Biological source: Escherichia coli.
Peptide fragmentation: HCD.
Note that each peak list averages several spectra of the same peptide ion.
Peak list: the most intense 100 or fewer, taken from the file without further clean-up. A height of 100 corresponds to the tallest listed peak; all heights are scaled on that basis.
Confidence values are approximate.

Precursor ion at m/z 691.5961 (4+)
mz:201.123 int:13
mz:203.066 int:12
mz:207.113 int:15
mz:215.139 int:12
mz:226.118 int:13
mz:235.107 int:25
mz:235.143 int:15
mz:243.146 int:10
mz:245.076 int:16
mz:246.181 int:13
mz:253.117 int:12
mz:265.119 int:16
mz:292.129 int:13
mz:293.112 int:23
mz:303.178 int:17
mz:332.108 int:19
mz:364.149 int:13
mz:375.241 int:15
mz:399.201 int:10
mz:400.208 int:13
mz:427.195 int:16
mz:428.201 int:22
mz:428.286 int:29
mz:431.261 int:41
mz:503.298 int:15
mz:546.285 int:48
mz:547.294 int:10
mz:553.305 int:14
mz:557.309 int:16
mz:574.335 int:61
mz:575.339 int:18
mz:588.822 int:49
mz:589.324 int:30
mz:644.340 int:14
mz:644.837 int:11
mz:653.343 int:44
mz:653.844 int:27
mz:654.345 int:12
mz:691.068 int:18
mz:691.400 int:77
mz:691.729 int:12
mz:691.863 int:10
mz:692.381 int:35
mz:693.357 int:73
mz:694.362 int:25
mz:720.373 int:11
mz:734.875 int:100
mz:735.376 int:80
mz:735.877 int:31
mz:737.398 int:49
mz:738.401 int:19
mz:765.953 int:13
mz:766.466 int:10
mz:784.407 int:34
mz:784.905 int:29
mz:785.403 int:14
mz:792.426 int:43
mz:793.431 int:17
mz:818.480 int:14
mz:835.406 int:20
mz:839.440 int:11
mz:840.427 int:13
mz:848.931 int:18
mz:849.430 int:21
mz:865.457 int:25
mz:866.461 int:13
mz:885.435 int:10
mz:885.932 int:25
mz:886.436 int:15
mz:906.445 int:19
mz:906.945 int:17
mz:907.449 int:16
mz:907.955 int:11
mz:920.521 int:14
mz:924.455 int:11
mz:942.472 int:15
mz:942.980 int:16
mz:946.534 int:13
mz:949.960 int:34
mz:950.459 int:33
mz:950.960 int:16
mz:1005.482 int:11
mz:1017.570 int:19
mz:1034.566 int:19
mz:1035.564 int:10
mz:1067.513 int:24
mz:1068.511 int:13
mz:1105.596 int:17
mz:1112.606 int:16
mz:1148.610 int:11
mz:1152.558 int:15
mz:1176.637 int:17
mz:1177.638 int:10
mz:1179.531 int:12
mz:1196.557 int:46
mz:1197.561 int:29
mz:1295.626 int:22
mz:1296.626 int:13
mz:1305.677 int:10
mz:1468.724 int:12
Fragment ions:
* 734.875 = y14++
* 735.376 = y14++ isotope
* 693.357 = y7
* 574.335 = b5
* 588.822 = y12++
* 737.398 = b6
* 546.285 = y6
* 1196.557 = b10
* 653.343 = y13++
* 792.426 = y8
* 431.261 = y5
* 784.407 = y15++
* 949.960 = y18++
* 950.459 = y18++ isotope
* 735.877 = y14++ 2nd isotope
* 589.324 = y12++ isotope
* 784.905 = y15++ isotope
* 1197.561 = b10 isotope
* 653.844 = y13++ isotope
* 235.107 = int AY
* 694.362 = y7 isotope
* 865.457 = b7
* 1067.513 = b9
* 293.112 = int YE
* 1295.626 = b11
* 849.430 = y16++ isotope
* 738.401 = b6 isotope
* 332.108 = int SDE
* 906.445 = y17++
* 1034.566 = y10
* 575.339 = b5 isotope
* 848.931 = y16++
* 906.945 = y17++ isotope
* 1176.637 = y12
* 1105.596 = y11
* 793.431 = y8 isotope
* 265.119 = int YE-CO
* 907.449 = y17++ 2nd isotope
* 557.309 = b5-NH3
* 950.960 = y18++ 2nd isotope
* 245.076 = int DE
* 375.241 = b3
* 207.113 = int AY-CO
* 503.298 = b4
* 553.305 = y11++
* 920.521 = y9
* 785.403 = y15++ 2nd isotope
* 644.340 = y13-H2O++
* 1068.511 = b9 isotope
* 1296.626 = b11 isotope
* 866.461 = b7 isotope
* 246.181 = y2
* 364.149 = int YEA
* 292.129 = int YQ
* 203.066 = int SD
* 654.345 = y13++ 2nd isotope
* 1179.531 = b10-NH3
* 644.837 = y13-H2O++ isotope
* 720.373 = b6-NH3
* 907.955 = y17++ 3rd isotope
* 1005.482 = y19-NH3++
* 1035.564 = y10 isotope
* 1305.677 = y13
* 243.146 = b4-H2O++
* 547.294 = y6 isotope
* 1177.638 = y12 isotope
Putative IDs:
1. KFVQAYQSDEVYEAANKVFN[+0.9840]GGAVK [99%]
Mods: deamidation on N20 | Backbone bonds with an ion: 19 of 24 | Residues whose order the peaks leave open: K1-V3, G21-A23, V24-K25